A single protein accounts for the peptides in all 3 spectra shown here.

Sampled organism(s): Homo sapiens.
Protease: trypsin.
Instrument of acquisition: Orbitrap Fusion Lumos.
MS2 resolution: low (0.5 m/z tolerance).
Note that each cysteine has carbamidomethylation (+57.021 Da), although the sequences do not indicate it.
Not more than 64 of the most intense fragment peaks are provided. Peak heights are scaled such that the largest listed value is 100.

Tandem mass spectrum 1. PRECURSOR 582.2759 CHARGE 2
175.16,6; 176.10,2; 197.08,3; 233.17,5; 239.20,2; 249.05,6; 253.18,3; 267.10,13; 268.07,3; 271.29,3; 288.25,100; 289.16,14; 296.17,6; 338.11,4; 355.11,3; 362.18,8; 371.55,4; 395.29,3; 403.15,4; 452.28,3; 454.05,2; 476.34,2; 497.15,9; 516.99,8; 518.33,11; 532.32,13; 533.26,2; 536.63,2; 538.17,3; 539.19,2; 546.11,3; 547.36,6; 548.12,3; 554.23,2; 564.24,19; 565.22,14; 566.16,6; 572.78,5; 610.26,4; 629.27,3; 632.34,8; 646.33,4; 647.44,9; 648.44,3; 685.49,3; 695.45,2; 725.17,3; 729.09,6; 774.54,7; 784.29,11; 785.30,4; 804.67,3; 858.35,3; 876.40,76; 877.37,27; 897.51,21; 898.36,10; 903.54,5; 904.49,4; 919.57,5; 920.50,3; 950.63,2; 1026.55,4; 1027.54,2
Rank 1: HELHDEDIR, very strong, 99%
Fragment matches:
175.16,6 <y1>; 176.10,2 <n/a>; 197.08,3 <n/a>; 233.17,5 <n/a>; 239.20,2 <a2>; 249.05,6 <b2-H2O>; 253.18,3 <n/a>; 267.10,13 <b2>; 268.07,3 <n/a>; 271.29,3 <y2-NH3>; 288.25,100 <y2>; 289.16,14 <n/a>; 296.17,6 <n/a>; 338.11,4 <n/a>; 355.11,3 <n/a>; 362.18,8 <b3-H2O>; 371.55,4 <n/a>; 395.29,3 <n/a>; 403.15,4 <n/a>; 452.28,3 <n/a>; 454.05,2 <n/a>; 476.34,2 <n/a>; 497.15,9 <n/a>; 516.99,8 <n/a>; 518.33,11 <n/a>; 532.32,13 <y4>; 533.26,2 <y4 iso1>; 536.63,2 <n/a>; 538.17,3 <n/a>; 539.19,2 <n/a>; 546.11,3 <n/a>; 547.36,6 <n/a>; 548.12,3 <n/a>; 554.23,2 <n/a>; 564.24,19 <n/a>; 565.22,14 <n/a>; 566.16,6 <n/a>; 572.78,5 <n/a>; 610.26,4 <n/a>; 629.27,3 <y5-H2O>; 632.34,8 <b5>; 646.33,4 <n/a>; 647.44,9 <y5>; 648.44,3 <y5 iso1>; 685.49,3 <n/a>; 695.45,2 <n/a>; 725.17,3 <n/a>; 729.09,6 <n/a>; 774.54,7 <n/a>; 784.29,11 <y6>; 785.30,4 <y6 iso1>; 804.67,3 <n/a>; 858.35,3 <b7-H2O>; 876.40,76 <b7>; 877.37,27 <b7 iso1>; 897.51,21 <y7>; 898.36,10 <y7 iso1>; 903.54,5 <n/a>; 904.49,4 <n/a>; 919.57,5 <n/a>; 920.50,3 <n/a>; 950.63,2 <n/a>; 1026.55,4 <y8>; 1027.54,2 <y8 iso1>

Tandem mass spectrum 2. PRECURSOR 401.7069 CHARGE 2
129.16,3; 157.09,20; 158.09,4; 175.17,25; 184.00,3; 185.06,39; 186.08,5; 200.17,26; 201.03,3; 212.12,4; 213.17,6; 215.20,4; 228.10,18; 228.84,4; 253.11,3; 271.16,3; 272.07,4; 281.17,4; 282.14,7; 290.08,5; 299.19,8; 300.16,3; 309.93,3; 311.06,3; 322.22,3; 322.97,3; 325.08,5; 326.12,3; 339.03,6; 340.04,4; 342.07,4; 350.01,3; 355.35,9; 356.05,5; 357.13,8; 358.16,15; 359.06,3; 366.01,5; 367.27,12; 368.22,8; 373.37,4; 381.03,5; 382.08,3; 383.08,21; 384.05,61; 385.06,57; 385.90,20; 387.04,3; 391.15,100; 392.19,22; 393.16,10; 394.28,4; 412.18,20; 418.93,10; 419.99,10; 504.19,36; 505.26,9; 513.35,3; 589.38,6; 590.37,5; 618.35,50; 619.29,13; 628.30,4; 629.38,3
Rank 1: SPNITDR, very strong, 99%
Fragment matches:
129.16,3 <n/a>; 157.09,20 <a2 or y1-H2O>; 158.09,4 <n/a>; 175.17,25 <y1>; 184.00,3 <n/a>; 185.06,39 <b2>; 186.08,5 <n/a>; 200.17,26 <n/a>; 201.03,3 <n/a>; 212.12,4 <n/a>; 213.17,6 <n/a>; 215.20,4 <n/a>; 228.10,18 <n/a>; 228.84,4 <n/a>; 253.11,3 <n/a>; 271.16,3 <a3>; 272.07,4 <y2-H2O>; 281.17,4 <b3-H2O>; 282.14,7 <b3-NH3>; 290.08,5 <y2>; 299.19,8 <b3>; 300.16,3 <n/a>; 309.93,3 <n/a>; 311.06,3 <n/a>; 322.22,3 <n/a>; 322.97,3 <n/a>; 325.08,5 <n/a>; 326.12,3 <n/a>; 339.03,6 <n/a>; 340.04,4 <n/a>; 342.07,4 <n/a>; 350.01,3 <n/a>; 355.35,9 <n/a>; 356.05,5 <n/a>; 357.13,8 <n/a>; 358.16,15 <y6 2+>; 359.06,3 <n/a>; 366.01,5 <n/a>; 367.27,12 <n/a>; 368.22,8 <n/a>; 373.37,4 <n/a>; 381.03,5 <n/a>; 382.08,3 <n/a>; 383.08,21 <n/a>; 384.05,61 <n/a>; 385.06,57 <n/a>; 385.90,20 <n/a>; 387.04,3 <n/a>; 391.15,100 <y3>; 392.19,22 <y3 iso1>; 393.16,10 <n/a>; 394.28,4 <n/a>; 412.18,20 <b4>; 418.93,10 <n/a>; 419.99,10 <n/a>; 504.19,36 <y4>; 505.26,9 <y4 iso1>; 513.35,3 <b5>; 589.38,6 <n/a>; 590.37,5 <n/a>; 618.35,50 <y5>; 619.29,13 <y5 iso1>; 628.30,4 <b6>; 629.38,3 <n/a>

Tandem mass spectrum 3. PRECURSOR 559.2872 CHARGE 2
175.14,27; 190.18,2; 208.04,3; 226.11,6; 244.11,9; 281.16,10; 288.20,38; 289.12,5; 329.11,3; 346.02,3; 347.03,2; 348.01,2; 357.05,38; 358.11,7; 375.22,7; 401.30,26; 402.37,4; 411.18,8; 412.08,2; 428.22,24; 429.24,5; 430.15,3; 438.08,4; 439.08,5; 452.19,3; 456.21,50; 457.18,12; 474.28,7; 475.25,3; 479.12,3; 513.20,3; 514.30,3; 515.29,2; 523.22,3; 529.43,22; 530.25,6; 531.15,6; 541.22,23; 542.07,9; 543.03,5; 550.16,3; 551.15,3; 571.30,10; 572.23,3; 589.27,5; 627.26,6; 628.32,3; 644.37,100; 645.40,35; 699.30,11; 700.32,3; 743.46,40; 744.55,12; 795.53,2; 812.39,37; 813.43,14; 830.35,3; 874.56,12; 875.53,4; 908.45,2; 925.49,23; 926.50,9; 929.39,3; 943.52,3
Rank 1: ENMVDQLLR, very strong, 99%
Fragment matches:
175.14,27 <y1>; 190.18,2 <n/a>; 208.04,3 <n/a>; 226.11,6 <b2-H2O>; 244.11,9 <b2>; 281.16,10 <n/a>; 288.20,38 <y2>; 289.12,5 <n/a>; 329.11,3 <n/a>; 346.02,3 <n/a>; 347.03,2 <n/a>; 348.01,2 <n/a>; 357.05,38 <b3-H2O>; 358.11,7 <n/a>; 375.22,7 <b3>; 401.30,26 <y3>; 402.37,4 <y3 iso1>; 411.18,8 <n/a>; 412.08,2 <n/a>; 428.22,24 <n/a>; 429.24,5 <n/a>; 430.15,3 <n/a>; 438.08,4 <n/a>; 439.08,5 <n/a>; 452.19,3 <n/a>; 456.21,50 <b4-H2O>; 457.18,12 <n/a>; 474.28,7 <b4>; 475.25,3 <b4 iso1>; 479.12,3 <n/a>; 513.20,3 <n/a>; 514.30,3 <n/a>; 515.29,2 <n/a>; 523.22,3 <n/a>; 529.43,22 <y4>; 530.25,6 <y4 iso1>; 531.15,6 <n/a>; 541.22,23 <n/a>; 542.07,9 <n/a>; 543.03,5 <n/a>; 550.16,3 <n/a>; 551.15,3 <n/a>; 571.30,10 <b5-H2O>; 572.23,3 <n/a>; 589.27,5 <b5>; 627.26,6 <n/a>; 628.32,3 <n/a>; 644.37,100 <y5>; 645.40,35 <y5 iso1>; 699.30,11 <b6-H2O>; 700.32,3 <n/a>; 743.46,40 <y6>; 744.55,12 <y6 iso1>; 795.53,2 <n/a>; 812.39,37 <b7-H2O>; 813.43,14 <b7-H2O iso1>; 830.35,3 <b7>; 874.56,12 <y7>; 875.53,4 <y7 iso1>; 908.45,2 <n/a>; 925.49,23 <b8-H2O>; 926.50,9 <b8-H2O iso1>; 929.39,3 <n/a>; 943.52,3 <b8>

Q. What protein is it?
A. Isoleucine--tRNA ligase, cytoplasmic (IARS1, P41252).

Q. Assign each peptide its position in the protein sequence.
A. ENMVDQLLR (420-428), SPNITDR (688-694), HELHDEDIR (938-946).

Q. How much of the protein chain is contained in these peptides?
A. 25/1262 residues (2%).